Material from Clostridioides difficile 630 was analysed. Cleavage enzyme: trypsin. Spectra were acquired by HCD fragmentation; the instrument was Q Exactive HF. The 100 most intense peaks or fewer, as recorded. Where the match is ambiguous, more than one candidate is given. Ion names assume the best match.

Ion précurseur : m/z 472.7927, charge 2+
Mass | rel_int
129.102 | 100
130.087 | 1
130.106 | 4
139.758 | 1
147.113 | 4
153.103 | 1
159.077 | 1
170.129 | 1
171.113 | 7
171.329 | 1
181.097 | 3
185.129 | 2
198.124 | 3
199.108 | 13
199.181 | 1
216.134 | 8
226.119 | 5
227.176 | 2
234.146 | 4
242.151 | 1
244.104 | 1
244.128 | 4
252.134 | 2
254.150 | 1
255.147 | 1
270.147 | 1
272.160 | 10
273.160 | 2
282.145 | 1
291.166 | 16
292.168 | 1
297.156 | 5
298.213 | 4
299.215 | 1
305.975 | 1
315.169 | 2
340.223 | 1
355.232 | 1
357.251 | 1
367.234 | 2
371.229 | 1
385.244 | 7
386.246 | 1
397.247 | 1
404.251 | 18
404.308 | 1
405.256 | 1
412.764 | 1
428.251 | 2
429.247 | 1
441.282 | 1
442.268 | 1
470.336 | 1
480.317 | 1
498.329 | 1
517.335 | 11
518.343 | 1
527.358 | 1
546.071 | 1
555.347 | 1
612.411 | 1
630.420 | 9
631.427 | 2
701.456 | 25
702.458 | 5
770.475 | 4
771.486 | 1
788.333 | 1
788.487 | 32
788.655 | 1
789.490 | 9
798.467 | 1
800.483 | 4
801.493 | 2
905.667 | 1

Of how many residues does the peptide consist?
Peptide length = 9 residues.

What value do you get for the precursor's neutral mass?
It comes to 943.571 Da, via (m/z − 1.00728) × 2.

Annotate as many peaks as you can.
147.113 (y1 +K); 234.146 (y2 +S); 291.166 (y3 +G); 404.251 (y4 +L); 517.335 (y5 +L); 630.420 (y6 +L); 701.456 (y7 +A); 788.487 (y8 +S); 244.128 (b2 +[Carbamidomethyl]-VS); 315.169 (b3 +A); 428.251 (b4 +L); 798.467 (b8); 130.087 (y1-NH3); 273.160 (y3-H2O); 612.411 (y6-H2O); 770.475 (y8-H2O); 226.119 (b2-H2O); 297.156 (b3-H2O); 129.102 (a1); 216.134 (a2); 159.077 (internal SA); 171.113 (internal LG); 185.129 (internal AL); 199.181 (internal LL-CO); 227.176 (internal LL); 254.150 (internal SAL-H2O); 272.160 (internal SAL); 298.213 (internal ALL); 371.229 (internal LLGS); 385.244 (internal SALL); 130.106 (a1 iso1); 292.168 (y3 iso1); 299.215 (internal ALL iso1); 386.246 (internal SALL iso1); 405.256 (y4 iso1); 518.343 (y5 iso1); 631.427 (y6 iso1); 702.458 (y7 iso1); 789.490 (y8 iso1)

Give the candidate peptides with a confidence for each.
* [Carbamidomethyl]-VSALLLGSK 85%
* another sequence or form 15%

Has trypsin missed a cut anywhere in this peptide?
No site was missed.